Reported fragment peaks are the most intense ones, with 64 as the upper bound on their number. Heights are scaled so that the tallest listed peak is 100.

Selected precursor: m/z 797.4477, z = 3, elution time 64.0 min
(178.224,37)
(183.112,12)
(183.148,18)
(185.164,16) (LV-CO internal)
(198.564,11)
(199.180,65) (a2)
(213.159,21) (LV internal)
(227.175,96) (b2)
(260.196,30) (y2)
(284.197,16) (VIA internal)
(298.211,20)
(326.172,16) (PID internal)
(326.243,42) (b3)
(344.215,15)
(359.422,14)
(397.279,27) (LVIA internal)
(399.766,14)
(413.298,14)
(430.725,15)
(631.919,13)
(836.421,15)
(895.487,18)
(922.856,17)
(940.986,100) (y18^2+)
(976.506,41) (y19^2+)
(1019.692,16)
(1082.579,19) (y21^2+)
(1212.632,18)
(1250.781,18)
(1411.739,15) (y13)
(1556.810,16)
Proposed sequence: LLVIAPIDGSSLTNTLQHAADLK (0.90)
Modifications: none; Elemental formula: C106H180N28O34; Error: -0.2 ppm; Share of listed intensity explained: 63%; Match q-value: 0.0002; Protein's organism: Mycolicibacterium smegmatis; Observed mass: 2389.321 Da; Order taken from the database: P6-S10, S11-D21, L22-K23

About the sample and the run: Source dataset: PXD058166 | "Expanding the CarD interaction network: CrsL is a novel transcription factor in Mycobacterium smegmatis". Source organism: Mycolicibacterium smegmatis. Recorded for this sample: material: cells; genotype: wild type (untagged); time: stationary phase (24 h); medium: Middlebrook 7H9 with 0.2% glycerol and 0.05% Tween 80; extract: anti-FLAG immunoprecipitation eluate. The proteins underwent trypsin digestion. Mass spectrometer Orbitrap Fusion Lumos, fragmentation HCD.